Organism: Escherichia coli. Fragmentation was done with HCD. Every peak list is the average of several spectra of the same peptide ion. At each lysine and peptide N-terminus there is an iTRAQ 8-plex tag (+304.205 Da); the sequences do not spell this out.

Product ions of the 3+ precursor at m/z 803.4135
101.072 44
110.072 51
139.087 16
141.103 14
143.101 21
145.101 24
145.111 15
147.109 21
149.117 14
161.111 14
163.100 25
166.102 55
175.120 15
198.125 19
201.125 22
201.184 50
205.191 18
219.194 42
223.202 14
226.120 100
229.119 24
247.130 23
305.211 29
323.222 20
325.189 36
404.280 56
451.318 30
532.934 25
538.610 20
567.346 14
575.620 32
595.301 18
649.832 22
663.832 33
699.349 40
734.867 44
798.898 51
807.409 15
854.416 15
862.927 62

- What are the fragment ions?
  247.130 is y2, 404.280 is b1, 567.346 is b2, 595.301 is b8++, 663.832 is b9++, 699.349 is b10++, 734.867 is b11++, 798.898 is b12++, 862.927 is b13++, 229.119 is y2-H2O, 854.416 is b13-NH3++, 325.189 is int PQV, 101.072 is Imm-Q, 110.072 is Imm-H, 305.211 is whole tag

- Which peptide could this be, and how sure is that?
  VYAGNEHNHAAQQPQVLDI, almost certain, 99%

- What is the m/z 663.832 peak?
  The identity of the m/z 663.832 peak is b9++: the first 9 residues (VYAGNEHNH), charge 2+.

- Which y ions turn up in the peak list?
  y2.

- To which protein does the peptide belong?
  Large ribosomal subunit protein uL13 (rplM, P0AA10), residues 124 to 142.

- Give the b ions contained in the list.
  b1, b2, b8, b9, b10, b11, b12 and b13.